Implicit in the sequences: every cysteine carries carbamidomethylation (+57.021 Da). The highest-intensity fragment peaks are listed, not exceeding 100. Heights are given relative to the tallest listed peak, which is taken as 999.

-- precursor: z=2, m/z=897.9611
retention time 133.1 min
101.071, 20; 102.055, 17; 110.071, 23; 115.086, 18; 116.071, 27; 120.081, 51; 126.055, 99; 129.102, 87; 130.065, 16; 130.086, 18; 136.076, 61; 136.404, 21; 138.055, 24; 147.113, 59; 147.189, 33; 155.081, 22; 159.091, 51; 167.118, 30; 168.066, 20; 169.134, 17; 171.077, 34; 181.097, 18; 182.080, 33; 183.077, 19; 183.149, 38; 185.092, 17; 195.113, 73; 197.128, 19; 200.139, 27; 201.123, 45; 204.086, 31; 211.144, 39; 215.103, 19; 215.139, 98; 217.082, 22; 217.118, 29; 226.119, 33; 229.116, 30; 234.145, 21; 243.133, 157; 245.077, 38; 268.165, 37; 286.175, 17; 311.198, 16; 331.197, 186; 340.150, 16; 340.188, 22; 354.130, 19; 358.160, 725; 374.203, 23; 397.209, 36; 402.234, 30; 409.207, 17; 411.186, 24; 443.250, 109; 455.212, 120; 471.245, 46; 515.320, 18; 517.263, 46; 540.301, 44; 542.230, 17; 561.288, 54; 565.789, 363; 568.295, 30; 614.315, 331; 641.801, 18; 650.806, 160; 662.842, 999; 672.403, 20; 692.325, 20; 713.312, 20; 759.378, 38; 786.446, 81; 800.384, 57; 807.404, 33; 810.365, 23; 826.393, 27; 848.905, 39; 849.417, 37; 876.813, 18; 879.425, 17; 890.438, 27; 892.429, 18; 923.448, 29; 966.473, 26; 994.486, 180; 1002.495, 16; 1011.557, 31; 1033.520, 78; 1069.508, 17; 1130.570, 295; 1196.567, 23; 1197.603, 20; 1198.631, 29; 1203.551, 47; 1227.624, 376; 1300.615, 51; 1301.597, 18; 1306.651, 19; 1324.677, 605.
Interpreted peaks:
102.055: E immonium
129.102: y1-H2O
130.086: y1-NH3
136.076: Y immonium
147.113: y1
167.118: PP-CO internal
183.149: LP-CO internal
185.092: PS internal
195.113: PP internal
201.123: DL-CO internal
211.144: LP internal
215.139: a2
217.082: ED-CO internal
217.118: y2-NH3
229.116: DL internal
234.145: y2
243.133: b2
245.077: ED internal
331.197: y3
340.150: b3-H2O
358.160: b3
402.234: y4
443.250: a4
455.212: EDLP internal
471.245: b4
515.320: y5
517.263: y9++
540.301: a5
565.789: y10++
568.295: b5
614.315: y11++
662.842: y12++
713.312: PPPEYE internal
1033.520: y9
1130.570: y10
1227.624: y11
1324.677: y12
Ranked matches:
* LEDLPPPPEYELAPSK	confident, 99%
PTMs: none
Monoisotopic mass: 1793.9087 Da
Cleavages seen: 11 of 15
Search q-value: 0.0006
Protein's organism: Homo sapiens
Measured neutral mass: 1793.908 Da
Stretches of unproven order: L1-E2, P8-E11

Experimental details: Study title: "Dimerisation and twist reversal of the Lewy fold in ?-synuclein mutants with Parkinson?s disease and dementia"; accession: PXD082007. Derived from Homo sapiens. Digestion: trypsin. Fragment ions were generated by HCD.